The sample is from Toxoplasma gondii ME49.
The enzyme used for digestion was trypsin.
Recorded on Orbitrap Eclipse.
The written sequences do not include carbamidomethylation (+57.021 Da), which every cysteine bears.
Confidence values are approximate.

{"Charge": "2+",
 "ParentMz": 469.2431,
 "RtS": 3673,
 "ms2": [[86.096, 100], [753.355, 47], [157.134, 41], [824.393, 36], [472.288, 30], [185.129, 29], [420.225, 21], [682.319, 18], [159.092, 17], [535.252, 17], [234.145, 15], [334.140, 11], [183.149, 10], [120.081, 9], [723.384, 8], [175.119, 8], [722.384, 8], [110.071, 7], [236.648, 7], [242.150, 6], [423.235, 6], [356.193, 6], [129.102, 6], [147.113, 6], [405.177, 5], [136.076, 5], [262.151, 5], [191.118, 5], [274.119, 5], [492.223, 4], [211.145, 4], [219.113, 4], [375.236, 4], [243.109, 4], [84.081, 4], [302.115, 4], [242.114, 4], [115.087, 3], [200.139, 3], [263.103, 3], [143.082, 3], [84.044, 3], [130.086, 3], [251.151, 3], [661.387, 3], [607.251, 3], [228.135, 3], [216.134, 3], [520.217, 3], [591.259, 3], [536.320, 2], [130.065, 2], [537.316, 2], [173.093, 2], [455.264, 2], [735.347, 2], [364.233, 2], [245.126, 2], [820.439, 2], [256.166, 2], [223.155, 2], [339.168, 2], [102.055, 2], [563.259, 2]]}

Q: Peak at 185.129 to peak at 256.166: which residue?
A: With a residue mass of 71.037, alanine (A) matches the gap of 71.037.

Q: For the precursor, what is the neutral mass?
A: In daltons, 936.472, from (m/z − 1.00728) × 2.

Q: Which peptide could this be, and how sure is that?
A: LAAFDWSK (high)

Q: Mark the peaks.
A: 84.081: Imm-K-NH3; 86.096: Imm-L/I; 115.087: int. AA-CO; 120.081: Imm-F; 129.102: y1-H2O; 130.086: y1-NH3; 143.082: int. AA; 147.113: y1; 157.134: a2; 159.092: Imm-W; 185.129: b2; 191.118: int. AF-CO; 216.134: y2-H2O; 219.113: int. AF; 234.145: y2; 256.166: b3; 263.103: int. FD; 274.119: int. WS; 302.115: int. DW; 334.140: int. AFD; 405.177: int. AAFD; 420.225: y3; 520.217: int. AFDW; 535.252: y4; 682.319: y5; 735.347: y6-H2O; 753.355: y6; 824.393: y7
Probably co-isolated: ATIHIGEPIPISR (3+), giving 173.093: b2; 175.119: y1; 262.151: y2; 375.236: y3; 423.235: b4; 472.288: y4; 536.320: b5; 722.384: b7